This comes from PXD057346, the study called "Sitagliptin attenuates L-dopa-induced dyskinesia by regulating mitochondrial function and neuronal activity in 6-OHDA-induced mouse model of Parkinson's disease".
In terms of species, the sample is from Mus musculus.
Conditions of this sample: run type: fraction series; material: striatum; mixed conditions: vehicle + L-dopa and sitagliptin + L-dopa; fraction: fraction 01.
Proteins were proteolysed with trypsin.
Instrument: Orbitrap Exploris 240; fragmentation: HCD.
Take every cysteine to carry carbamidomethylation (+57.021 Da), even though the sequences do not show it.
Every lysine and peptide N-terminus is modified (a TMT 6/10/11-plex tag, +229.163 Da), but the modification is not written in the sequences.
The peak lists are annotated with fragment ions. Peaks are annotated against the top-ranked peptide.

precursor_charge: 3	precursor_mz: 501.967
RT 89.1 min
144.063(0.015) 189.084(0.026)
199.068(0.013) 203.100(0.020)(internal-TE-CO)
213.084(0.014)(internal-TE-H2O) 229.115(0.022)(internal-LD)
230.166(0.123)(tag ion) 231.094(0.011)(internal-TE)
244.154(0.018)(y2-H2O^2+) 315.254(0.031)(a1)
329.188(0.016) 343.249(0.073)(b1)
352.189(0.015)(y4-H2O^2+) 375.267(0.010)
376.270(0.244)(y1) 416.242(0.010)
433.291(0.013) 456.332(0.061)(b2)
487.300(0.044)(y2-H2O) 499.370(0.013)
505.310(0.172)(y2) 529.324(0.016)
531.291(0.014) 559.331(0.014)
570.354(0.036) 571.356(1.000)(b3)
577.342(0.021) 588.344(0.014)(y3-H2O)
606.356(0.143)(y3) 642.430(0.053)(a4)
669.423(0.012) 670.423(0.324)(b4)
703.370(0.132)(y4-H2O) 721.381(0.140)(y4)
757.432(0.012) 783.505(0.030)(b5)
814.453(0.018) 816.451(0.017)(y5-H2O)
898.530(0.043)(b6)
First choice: LLDVLDTEK, very strong
Mods: only the fixed ones; Theoretical neutral mass: 1502.8962 Da; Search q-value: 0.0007; Protein: Coiled-coil domain-containing protein 91 (Ccdc91, Q9D8L5); Location: 259-267; Observed mass: 1502.879 Da; Order taken from the database: none